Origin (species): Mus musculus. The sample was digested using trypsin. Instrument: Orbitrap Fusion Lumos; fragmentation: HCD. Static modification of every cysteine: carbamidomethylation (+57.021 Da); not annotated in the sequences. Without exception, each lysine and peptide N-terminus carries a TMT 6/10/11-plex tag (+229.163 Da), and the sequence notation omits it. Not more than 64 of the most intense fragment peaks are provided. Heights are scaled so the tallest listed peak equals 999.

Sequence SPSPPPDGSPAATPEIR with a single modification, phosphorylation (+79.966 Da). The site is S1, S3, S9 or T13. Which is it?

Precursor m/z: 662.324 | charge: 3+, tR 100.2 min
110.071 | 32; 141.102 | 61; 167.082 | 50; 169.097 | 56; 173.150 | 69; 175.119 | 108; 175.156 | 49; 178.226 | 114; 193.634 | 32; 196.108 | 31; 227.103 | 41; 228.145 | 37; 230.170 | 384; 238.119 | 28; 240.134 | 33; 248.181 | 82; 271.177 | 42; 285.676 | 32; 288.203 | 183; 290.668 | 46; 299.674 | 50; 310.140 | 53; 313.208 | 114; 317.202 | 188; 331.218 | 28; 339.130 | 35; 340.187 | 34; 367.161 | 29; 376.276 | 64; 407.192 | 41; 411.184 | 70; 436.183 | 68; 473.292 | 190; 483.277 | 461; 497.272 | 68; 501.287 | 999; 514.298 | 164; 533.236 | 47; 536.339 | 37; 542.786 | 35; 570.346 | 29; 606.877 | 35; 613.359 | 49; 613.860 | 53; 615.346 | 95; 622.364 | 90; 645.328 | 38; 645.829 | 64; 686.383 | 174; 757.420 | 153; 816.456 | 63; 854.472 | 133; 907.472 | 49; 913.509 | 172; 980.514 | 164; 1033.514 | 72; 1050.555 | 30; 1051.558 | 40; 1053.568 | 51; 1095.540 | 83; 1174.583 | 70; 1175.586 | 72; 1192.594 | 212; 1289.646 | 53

Take y6 at 686.383, y7 at 757.420 and y8 at 854.472: this evidence fits S9 and not T13. The site that agrees with b3 at 501.287 and b7 at 907.472 is S9 and not S3. S9 fits b1 at 317.202, b3 at 501.287 and b7 at 907.472; the alternative, S1, fails to. Modification site S9, peptide SPSPPPDGS[Phospho]PAATPEIR.

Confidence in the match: secure, 99%
Fragment annotation:
ion	m/z
y1	175.119
y2	288.203
y4	514.298
y5	615.346
y6	686.383
y7	757.420
y8	854.472
b1	317.202
b3	501.287
b7	907.472
y2-NH3	271.177
y4-NH3	497.272
y10-H3PO4	980.514
y11-H3PO4	1095.540
y12-H3PO4	1192.594
y13-H3PO4	1289.646
y13-H3PO4^2	645.328
b3-H2O	483.277
b9-H3PO4	1033.514
a3	473.292
internal-PA-CO	141.102
internal-PA	169.097
internal-PE	227.103
internal-PAA	240.134
internal-PPD	310.140
internal-PEI	340.187
internal-PPDG	367.161
internal-PPPD	407.192
intact tag	230.170